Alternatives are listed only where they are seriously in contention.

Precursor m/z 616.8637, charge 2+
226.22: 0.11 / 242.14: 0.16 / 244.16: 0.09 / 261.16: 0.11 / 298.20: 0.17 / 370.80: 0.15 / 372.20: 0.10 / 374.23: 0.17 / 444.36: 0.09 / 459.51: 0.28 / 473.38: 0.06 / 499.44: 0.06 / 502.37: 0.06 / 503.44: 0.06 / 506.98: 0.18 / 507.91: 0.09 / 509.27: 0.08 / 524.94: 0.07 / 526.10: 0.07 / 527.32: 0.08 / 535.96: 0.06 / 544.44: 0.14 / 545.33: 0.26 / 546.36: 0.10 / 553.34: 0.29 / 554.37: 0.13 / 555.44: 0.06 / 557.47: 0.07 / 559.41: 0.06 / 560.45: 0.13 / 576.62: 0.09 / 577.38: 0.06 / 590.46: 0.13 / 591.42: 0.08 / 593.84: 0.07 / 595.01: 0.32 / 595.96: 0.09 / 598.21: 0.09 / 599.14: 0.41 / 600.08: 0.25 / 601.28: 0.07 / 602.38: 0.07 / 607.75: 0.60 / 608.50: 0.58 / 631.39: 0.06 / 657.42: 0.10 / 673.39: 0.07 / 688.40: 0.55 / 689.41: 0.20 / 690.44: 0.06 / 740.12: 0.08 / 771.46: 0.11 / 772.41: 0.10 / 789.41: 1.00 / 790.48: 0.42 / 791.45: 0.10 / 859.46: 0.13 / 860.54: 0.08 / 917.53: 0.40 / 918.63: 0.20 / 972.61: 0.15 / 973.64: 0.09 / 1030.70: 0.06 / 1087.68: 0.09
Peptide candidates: {"TTIKTGASVLNK": 0.99}
Calculated mass: 1231.7136 Da | Bond coverage: 9 of 11 | From protein: ATP-dependent RNA helicase DDX1 (DDX1, Q92499) | Position in protein: 79-90 | Order not shown by the fragments: N11-K12
Interpreted peaks:
y2: 261.16
y3: 374.23
y4: 473.38
y5: 560.45
y6: 631.39
y7: 688.40
y8: 789.41
y9: 917.53
y9^2: 459.51
y10: 1030.70
b4: 444.36
b5: 545.33
b6: 602.38
b7: 673.39
b9: 859.46
b10: 972.61
y2-NH3: 244.16
y8-H2O: 771.46
y11-H2O^2: 557.47
b3-H2O: 298.20
b5-H2O: 527.32
precursor-H2O^2: 607.75
b5 13C: 546.36
y7 13C: 689.41
y8 13C: 790.48
b9 13C: 860.54
y9 13C: 918.63
b10 13C: 973.64

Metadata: Taxonomy: Homo sapiens. The sample: strain: HEK293T; material: cells; extract: anti-HA immunoprecipitate. Cleaved with trypsin. Precursors were fragmented using CID; instrument: LTQ Orbitrap Elite. Low-resolution MS/MS; allow 0.5 m/z on fragment masses.